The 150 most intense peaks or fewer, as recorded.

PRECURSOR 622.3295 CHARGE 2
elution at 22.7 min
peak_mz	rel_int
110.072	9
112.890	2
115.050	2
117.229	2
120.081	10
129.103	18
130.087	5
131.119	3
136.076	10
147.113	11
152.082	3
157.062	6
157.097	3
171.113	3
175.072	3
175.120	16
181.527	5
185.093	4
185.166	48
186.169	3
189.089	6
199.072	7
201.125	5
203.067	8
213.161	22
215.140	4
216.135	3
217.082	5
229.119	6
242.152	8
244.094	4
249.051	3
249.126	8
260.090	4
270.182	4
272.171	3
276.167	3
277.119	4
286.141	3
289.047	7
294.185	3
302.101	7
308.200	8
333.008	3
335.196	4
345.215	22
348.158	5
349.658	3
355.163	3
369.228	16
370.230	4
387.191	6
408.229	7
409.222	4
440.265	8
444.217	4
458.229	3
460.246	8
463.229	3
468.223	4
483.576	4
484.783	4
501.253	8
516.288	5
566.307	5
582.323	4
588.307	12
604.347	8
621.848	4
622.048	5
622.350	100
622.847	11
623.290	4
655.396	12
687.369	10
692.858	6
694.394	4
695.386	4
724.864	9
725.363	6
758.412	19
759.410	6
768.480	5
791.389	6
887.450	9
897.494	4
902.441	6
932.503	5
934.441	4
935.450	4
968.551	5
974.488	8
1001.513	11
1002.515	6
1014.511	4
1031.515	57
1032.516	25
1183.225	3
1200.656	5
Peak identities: [(147.113, "y1"), (345.215, "y3"), (460.246, "y4"), (588.307, "y5"), (687.369, "y6"), (758.412, "y7"), (887.450, "y8"), (974.488, "y9"), (1031.515, "y10"), (213.161, "b2"), (270.182, "b3"), (129.103, "y1-H2O"), (130.087, "y1-NH3"), (185.166, "a2"), (387.191, "internal LGSE"), (186.169, "a2 isotope"), (759.410, "y7 isotope"), (1032.516, "y10 isotope")]
Candidate: VLGSEAVQDPTK [99%]
Chemical formula: C53H90N14O20
Monoisotopic mass: 1242.6456 Da
Bonds covered: 9 of 11
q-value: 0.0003
Protein: Precursor RNA processing 3, isoform A (Prp3, Q9VW52)
Residues: 404-415
Neutral mass: 1242.644 Da

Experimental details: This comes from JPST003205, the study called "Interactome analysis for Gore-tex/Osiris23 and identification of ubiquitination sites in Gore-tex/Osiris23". Taxon: Drosophila melanogaster. Conditions of this sample: strain: Schneider 2 (S2) cells; material: cultured cells; medium: Sf-900II serum-free medium. Enzymatic digestion was performed using trypsin.